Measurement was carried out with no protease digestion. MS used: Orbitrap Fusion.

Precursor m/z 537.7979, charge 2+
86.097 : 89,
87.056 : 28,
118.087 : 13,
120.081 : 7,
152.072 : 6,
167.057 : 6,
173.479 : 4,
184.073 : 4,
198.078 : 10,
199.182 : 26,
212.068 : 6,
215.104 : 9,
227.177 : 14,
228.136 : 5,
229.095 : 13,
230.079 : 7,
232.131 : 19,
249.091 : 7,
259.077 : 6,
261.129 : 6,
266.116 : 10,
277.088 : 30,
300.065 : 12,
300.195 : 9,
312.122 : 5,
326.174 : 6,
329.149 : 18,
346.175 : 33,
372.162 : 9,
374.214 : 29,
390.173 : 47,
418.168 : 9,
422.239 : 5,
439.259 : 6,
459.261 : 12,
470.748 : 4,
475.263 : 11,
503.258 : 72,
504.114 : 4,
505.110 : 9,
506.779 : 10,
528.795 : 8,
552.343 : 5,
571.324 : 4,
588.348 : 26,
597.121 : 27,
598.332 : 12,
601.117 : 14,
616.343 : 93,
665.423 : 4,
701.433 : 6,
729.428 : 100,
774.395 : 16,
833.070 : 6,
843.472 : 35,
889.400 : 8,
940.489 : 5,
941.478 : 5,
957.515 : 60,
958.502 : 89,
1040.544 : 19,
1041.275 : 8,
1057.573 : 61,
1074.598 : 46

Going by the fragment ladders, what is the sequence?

For the precursor at m/z 537.7979 in charge state 2+, the neutral mass is 1073.581 Da.

Reading the y ions from the C-terminus, with water plus a proton (19.018) as the start:
y1 118.087: +99.069 = V
y2 232.131: +114.044 = N
y3 346.175: +114.044 = N
y4 459.261: +113.086 = L/I
From the last y ion to the whole peptide (MH+): 615.33 = a gap, not read here

b series, N-terminal residue first, counted from a proton (1.007):
b2 227.177: +226.170 = a gap consistent with L/I + L/I
b3 374.214: +147.037 = M(+15.99)
b4 503.258: +129.044 = E
b5 616.343: +113.085 = L/I
b6 729.428: +113.085 = L/I
b7 843.472: +114.044 = N
b8 957.515: +114.043 = N
MH+ minus water minus the last b ion: 99.06 = V

The steps fix [226.170 Da]M[Oxidation]ELLNNV, where a mass stands for residues that they leave open. Mass does not tell L from I, so L stands for either.

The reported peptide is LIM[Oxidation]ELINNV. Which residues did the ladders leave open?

Gap 226.170 -> LI (226.168)
Peptide mass: 1073.579 Da (calculated).

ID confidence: 0.99
Fragment annotation:
86.097,immonium L/I
87.056,immonium N
118.087,y1
199.182,a2
215.104,y2-NH3
227.177,b2
228.136,int IN
229.095,int NN
232.131,y2
249.091,int M[Oxidation]E-CO
259.077,int M[Oxidation]E-H2O
261.129,int IM[Oxidation]
277.088,int M[Oxidation]E
329.149,y3-NH3
346.175,y3
372.162,int IM[Oxidation]E-H2O
374.214,b3
390.173,int IM[Oxidation]E
439.259,b4-CH4SO
459.261,y4
475.263,a4
503.258,b4
528.795,precursor-H2O++
552.343,b5-CH4SO
588.348,a5
598.332,b5-H2O
616.343,b5
701.433,a6
729.428,b6
843.472,b7
940.489,b8-NH3
957.515,b8
1074.598,precursor